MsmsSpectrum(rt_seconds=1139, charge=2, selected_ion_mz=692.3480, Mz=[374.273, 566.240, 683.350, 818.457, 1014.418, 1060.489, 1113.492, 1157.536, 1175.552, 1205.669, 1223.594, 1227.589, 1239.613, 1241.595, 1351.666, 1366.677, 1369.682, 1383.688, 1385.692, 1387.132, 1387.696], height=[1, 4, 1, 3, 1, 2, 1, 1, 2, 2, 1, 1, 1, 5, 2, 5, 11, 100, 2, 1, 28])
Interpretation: RYMDGMTVGVVR
Match confidence: 60%
Close rivals: none of these 40%
Assignments:
mz,ion
1383.688,precursor
566.240,b4
818.457,y8
683.350,precursor-H2O++
1227.589,y11

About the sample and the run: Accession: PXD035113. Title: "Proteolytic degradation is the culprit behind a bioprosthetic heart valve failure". Species: Homo sapiens. Digested with trypsin. The instrument used was maXis.